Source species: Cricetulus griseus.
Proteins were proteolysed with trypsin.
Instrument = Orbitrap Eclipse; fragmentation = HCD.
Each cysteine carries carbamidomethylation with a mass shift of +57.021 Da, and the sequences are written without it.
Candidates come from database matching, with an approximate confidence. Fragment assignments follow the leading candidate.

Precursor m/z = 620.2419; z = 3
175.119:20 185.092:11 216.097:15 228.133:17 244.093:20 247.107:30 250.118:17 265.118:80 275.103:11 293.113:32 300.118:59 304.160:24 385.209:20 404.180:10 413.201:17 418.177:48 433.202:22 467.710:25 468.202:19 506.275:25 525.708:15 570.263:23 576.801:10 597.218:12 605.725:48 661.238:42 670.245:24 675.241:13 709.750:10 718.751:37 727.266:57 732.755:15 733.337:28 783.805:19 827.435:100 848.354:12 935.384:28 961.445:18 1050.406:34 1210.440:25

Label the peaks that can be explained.
175.119: y1, 216.097: int NE-CO, 228.133: int IN, 244.093: int NE, 265.118: a2, 275.103: b2-H2O, 293.113: b2, 304.160: y2, 433.202: y3, 525.708: y8^2, 570.263: y4, 597.218: y9-NH3^2, 605.725: y9^2, 661.238: y10-H2O^2, 670.245: y10^2, 718.751: y11-NH3^2, 727.266: y11^2, 783.805: y12^2, 848.354: y6, 935.384: y7, 1050.406: y8, 1210.440: y9

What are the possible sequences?
EYINECDSDYHEER
Probability correct: 0.99